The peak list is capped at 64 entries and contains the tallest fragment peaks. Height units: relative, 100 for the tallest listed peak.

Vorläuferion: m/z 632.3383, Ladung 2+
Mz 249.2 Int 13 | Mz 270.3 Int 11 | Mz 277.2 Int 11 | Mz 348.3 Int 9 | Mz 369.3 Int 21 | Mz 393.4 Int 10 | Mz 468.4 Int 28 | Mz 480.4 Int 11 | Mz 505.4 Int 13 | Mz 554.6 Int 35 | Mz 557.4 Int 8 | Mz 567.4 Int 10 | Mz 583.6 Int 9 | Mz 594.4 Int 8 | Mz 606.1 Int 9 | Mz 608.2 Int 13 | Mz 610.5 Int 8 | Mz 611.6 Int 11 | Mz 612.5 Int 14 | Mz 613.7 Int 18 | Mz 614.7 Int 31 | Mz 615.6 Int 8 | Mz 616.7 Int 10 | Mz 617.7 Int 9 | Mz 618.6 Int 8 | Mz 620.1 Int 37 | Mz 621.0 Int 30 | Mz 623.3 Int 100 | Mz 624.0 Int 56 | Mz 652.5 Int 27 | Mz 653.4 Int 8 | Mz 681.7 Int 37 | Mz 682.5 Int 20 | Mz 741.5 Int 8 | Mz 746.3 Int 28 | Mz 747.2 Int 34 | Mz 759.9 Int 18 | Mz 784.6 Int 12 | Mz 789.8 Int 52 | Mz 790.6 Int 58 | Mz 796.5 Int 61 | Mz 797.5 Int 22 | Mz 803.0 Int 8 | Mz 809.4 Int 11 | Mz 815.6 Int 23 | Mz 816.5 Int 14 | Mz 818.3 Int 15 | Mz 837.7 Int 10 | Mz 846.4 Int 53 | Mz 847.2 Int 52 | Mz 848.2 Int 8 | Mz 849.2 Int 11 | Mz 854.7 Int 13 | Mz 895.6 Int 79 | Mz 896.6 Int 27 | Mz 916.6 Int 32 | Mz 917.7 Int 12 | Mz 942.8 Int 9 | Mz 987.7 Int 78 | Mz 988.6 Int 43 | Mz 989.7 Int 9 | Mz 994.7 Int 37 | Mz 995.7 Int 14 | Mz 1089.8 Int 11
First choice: GVIVVDNSSAFR [99%]
Modifications: none
Formula: C55H90N16O18
Monoisotopic mass: 1262.6619 Da
Matched intensity: 37%
Bond coverage: 10 of 11
Measured neutral mass: 1262.662 Da
Peak identities:
623.3  p-H2O^2+
895.6  y(8)
796.5  y(7)
994.7  y(9)
681.7  y(6)
554.6  y(10)^2+
468.4  b(5)
896.6  y(8) isotope
797.5  y(7) isotope
369.3  b(4)
682.5  y(6) isotope
995.7  y(9) isotope
784.6  b(8)
480.4  y(4)
1089.8  b(11)
270.3  b(3)
567.4  y(5)
393.4  y(3)
583.6  b(6)
942.8  b(10)

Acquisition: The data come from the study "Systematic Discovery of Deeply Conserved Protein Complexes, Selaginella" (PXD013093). The sample originates from Selaginella moellendorffii. Conditions of this sample: run type: fraction series; material: green tissue; extract: native protein extract, size exclusion chromatography; fraction: SEC fraction 20. Protein cleavage by trypsin. The spectra were recorded on Orbitrap Fusion Lumos. Fragments were measured at unit resolution, so match them within 0.5 m/z.